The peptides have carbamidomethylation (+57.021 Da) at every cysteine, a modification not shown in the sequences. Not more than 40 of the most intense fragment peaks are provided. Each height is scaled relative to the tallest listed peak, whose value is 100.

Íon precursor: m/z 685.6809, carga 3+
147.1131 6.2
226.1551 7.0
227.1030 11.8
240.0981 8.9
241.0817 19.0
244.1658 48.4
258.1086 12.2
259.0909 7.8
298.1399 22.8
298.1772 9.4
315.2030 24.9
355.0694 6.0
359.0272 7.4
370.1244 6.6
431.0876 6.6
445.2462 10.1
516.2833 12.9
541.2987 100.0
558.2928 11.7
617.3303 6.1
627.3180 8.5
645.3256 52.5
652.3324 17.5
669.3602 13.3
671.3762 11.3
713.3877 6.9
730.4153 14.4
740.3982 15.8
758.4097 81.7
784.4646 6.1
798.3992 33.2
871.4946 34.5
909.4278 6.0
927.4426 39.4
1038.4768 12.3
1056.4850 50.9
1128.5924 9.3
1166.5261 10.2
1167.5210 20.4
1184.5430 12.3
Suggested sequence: SPLFAELLQEEEQPEAPK [very strong]
PTMs: none
Elemental formula: C92H143N21O32
Precursor mass error: +0.0 ppm
Share of listed intensity explained: 95%
Cleavages seen: 14 of 17
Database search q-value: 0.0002
From protein: Probable multidrug resistance-associated protein lethal(2)03659 (LOC113493522, A0A7E5VGA4)
Taxon: Trichoplusia ni
Order not shown by the fragments: S1-L3, P14-E15
Matched peaks: 147.1131 is y(1) | 226.1551 is y(2)-H2O | 227.1030 is PE internal | 240.0981 is QE-H2O internal | 241.0817 is EE-H2O internal | 244.1658 is y(2) | 258.1086 is QE internal | 259.0909 is EE internal | 298.1399 is PEA internal | 298.1772 is b(3) | 315.2030 is y(3) | 445.2462 is b(4) | 516.2833 is b(5) | 541.2987 is y(5) | 558.2928 is PLFAE internal | 617.3303 is a(6) | 627.3180 is b(6)-H2O | 645.3256 is b(6) | 652.3324 is y(6)-NH3 | 669.3602 is y(6) | 671.3762 is PLFAEL internal | 730.4153 is a(7) | 740.3982 is b(7)-H2O | 758.4097 is b(7) | 798.3992 is y(7) | 871.4946 is b(8) | 909.4278 is y(8)-H2O | 927.4426 is y(8) | 1038.4768 is y(9)-H2O | 1056.4850 is y(9) | 1128.5924 is b(10) | 1166.5261 is y(10)-H2O | 1167.5210 is y(10)-NH3 | 1184.5430 is y(10)

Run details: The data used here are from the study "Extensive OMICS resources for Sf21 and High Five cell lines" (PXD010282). The study's record names Spodoptera frugiperda and Trichoplusia ni. Sample details: strain: High Five; material: cells; extract: tryptic peptides, high pH reversed-phase prefractionated; method: MaxQuant Andromeda peak list, HCD FTMS. The proteins were cleaved with trypsin. Fragments with a clear isotope pattern were recalculated as singly charged ions.